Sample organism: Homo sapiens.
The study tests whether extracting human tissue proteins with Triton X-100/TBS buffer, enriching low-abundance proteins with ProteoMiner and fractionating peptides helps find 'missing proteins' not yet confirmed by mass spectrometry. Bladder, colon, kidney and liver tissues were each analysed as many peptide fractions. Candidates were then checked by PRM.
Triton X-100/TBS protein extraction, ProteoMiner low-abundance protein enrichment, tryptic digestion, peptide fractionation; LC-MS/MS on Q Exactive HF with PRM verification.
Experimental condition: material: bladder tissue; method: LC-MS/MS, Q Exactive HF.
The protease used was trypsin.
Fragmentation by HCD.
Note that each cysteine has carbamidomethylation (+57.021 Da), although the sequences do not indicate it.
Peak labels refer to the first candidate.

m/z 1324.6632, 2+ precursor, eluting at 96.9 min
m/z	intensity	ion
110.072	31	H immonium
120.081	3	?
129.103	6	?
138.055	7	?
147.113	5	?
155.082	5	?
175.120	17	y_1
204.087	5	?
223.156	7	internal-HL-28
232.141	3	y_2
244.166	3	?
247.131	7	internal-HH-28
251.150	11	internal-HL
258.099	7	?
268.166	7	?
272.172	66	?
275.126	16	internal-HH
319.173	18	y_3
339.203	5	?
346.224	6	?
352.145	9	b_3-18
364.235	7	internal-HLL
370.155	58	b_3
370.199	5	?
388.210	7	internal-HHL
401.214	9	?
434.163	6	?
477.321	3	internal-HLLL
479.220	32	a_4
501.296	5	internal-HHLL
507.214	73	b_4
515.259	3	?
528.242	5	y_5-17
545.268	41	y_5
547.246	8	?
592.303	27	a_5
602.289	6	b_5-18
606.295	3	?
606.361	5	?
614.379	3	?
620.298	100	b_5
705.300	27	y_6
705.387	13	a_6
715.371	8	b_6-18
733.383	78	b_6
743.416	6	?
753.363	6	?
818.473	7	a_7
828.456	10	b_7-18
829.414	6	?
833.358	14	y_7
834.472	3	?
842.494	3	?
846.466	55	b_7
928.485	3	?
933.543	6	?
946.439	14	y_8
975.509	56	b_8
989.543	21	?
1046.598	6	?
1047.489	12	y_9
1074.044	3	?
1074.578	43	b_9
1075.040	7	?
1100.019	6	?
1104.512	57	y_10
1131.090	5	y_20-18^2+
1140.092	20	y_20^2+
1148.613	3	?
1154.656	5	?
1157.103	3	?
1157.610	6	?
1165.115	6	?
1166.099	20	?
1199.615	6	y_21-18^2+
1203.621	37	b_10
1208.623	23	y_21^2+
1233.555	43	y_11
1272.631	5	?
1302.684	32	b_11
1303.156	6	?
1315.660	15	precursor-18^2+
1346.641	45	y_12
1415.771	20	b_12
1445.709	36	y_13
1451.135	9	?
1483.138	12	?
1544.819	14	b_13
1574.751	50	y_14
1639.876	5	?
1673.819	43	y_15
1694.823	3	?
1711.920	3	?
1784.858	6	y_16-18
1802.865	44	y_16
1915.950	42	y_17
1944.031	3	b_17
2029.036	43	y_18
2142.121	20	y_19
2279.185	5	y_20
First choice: TMHHLLLEVEVIEGTLQCPESGR
Conf.: very strong
Monoisotopic mass: 2647.3098 Da
From protein: Multifunctional methyltransferase subunit TRM112-like protein (TRMT112, Q9UI30)
Residues: 83-105
Protein's organism: Homo sapiens
Observed mass: 2647.312 Da